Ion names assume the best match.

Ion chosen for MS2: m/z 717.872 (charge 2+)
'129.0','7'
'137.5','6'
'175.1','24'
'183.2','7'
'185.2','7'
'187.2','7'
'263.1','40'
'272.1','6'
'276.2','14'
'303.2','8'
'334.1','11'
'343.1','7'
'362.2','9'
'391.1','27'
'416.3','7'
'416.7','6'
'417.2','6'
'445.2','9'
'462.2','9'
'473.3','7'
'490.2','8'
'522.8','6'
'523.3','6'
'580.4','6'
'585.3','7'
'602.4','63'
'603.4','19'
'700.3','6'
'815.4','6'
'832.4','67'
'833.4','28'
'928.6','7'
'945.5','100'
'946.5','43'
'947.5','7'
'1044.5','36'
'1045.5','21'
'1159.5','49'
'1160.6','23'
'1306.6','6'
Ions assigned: 175.1 (y1), 303.2 (y2), 416.3 (y3), 602.4 (y4), 832.4 (y6), 416.7 (y6++), 945.5 (y7), 1044.5 (y8), 522.8 (y8++), 1159.5 (y9), 580.4 (y9++), 1306.6 (y10), 129.0 (b2), 276.2 (b3), 391.1 (b4), 490.2 (b5), 833.4 (b8), 928.6 (y7-NH3), 462.2 (a5), 946.5 (y7 iso1), 1045.5 (y8 iso1), 1160.6 (y9 iso1)
Likeliest peptide: GAFDVLDDWLKR
Certainty: 99%
Chemical formula: C66H99N17O19 | Theoretical neutral mass: 1433.7303 Da | Protein: Photosystem II D2 protein (psbD, Q116J3) | Location: 13-24 | Species: Trichodesmium erythraeum | Neutral mass: 1433.729 Da | Stretches of unproven order: G1-A2

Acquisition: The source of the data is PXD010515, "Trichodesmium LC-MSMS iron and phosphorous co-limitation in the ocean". Material from Trichodesmium erythraeum IMS101 was analysed. Sample conditions: strain: IMS101. The proteins were cleaved with trypsin. Run on Orbitrap Fusion. Fragment m/z values are accurate only to about 0.5.